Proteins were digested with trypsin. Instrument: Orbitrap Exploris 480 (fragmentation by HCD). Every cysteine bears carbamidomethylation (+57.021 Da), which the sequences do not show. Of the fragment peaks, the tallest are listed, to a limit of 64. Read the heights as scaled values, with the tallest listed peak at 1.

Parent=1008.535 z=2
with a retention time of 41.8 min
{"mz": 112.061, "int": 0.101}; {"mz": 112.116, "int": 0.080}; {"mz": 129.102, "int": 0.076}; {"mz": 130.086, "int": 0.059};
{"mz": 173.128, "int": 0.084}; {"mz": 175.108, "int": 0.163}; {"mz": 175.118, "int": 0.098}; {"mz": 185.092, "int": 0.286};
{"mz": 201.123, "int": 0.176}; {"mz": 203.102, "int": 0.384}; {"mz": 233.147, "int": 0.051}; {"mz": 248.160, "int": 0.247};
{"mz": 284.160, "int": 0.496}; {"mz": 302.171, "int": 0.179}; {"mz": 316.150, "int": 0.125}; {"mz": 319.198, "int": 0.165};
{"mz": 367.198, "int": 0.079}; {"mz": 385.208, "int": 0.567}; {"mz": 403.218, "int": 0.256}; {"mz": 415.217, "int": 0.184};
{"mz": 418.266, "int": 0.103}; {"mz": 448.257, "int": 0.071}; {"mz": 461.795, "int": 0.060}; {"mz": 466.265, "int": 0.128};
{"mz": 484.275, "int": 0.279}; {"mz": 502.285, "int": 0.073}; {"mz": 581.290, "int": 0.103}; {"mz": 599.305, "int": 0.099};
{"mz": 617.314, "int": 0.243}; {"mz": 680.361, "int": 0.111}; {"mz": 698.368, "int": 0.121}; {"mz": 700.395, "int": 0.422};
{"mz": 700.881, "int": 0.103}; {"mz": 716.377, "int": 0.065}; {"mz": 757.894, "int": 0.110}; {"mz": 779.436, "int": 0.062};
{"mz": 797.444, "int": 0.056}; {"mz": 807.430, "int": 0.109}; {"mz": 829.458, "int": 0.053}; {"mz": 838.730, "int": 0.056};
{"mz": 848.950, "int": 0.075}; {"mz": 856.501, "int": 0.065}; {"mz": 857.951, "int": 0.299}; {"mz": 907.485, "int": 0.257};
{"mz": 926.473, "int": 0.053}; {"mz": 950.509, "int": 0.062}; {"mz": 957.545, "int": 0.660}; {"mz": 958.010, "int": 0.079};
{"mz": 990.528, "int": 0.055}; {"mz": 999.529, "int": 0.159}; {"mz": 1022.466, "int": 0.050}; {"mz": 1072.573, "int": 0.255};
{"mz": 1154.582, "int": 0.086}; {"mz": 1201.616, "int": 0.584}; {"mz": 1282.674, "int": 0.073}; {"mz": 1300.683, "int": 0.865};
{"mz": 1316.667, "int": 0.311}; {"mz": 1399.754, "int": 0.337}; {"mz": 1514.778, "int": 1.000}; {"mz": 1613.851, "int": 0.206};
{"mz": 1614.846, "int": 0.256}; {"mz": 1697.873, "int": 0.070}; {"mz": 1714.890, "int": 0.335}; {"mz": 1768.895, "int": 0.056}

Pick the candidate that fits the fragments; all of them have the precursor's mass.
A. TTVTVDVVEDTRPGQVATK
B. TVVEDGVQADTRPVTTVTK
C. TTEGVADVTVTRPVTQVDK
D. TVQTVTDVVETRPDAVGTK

TTVTVDVVEDTRPGQVATK (A). Matching the b and y ions to the spectrum gives 27 for A, 4 for B, 3 for C and 5 for D.

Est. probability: 99%
Fragment ions: y(14) 1514.778, y(12) 1300.683, y(9) 957.545, y(11) 1201.616, b(4)-18 385.208, b(3)-18 284.160, y(7) 700.395, b(2) 203.102, y(13) 1399.754, y(16) 1714.890, b(12) 1316.667, y(16)^2+ 857.951, b(2)-18 185.092, b(5)-18 484.275, y(17)^2+ 907.485, y(15) M+1 1614.846, b(4) 403.218, y(10) 1072.573, y(2) 248.160, b(6) 617.314, y(15) 1613.851, internal-VTVD 415.217, b(3) 302.171, internal-TV 201.123, y(3) 319.198, a(2) 175.108, prec-18^2+ 999.529, internal-TVD 316.150, b(7)-18 698.368, y(14)^2+ 757.894, y(15)^2+ 807.430, y(4) 418.266, b(6)-18 599.305, internal-TV-28 173.128, y(18)^2+ 958.010, y(1)-18 129.102, y(16)-18^2+ 848.950, b(5) 502.285, y(12)-18 1282.674, b(16) 1697.873, y(8) 856.501, b(7) 716.377, y(1)-17 130.086, b(8)-18 797.444, b(17) 1768.895, b(9)-18 926.473